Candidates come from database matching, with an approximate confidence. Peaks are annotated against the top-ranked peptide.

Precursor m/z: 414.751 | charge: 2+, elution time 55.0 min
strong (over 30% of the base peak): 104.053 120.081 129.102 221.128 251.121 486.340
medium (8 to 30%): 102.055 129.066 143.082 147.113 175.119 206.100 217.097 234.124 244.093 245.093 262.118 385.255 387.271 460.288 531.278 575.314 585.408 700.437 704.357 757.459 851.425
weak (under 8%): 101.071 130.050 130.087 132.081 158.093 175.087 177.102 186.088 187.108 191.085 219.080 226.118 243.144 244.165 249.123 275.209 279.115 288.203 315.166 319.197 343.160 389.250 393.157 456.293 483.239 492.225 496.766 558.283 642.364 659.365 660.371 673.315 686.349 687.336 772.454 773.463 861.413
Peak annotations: {"486.340": "y4", "244.093": "b3", "387.271": "y3", "129.066": "b2", "700.437": "y6", "585.408": "y5", "175.119": "y1", "757.459": "y7", "101.071": "a2", "315.166": "a4", "158.093": "y1-NH3", "288.203": "y2", "343.160": "b4"}
Candidate sequences:
1. AGDVVVIR, probability 99%
PTMs: none; Molecular formula: C36H65N11O11; Monoisotopic mass: 827.4865 Da; Intensity explained: 18%
Probable second peptide in the scan: MFNFEDANKK/3 at m/z 415.20, with y1 147.113, y2 275.209, b2 279.115, y3 389.250, b3 393.157, y4 460.288, y5 575.314, y6 704.357, y7 851.425

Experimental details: Peptides were generated by digestion with trypsin. These are HCD spectra acquired on Orbitrap Exploris 480.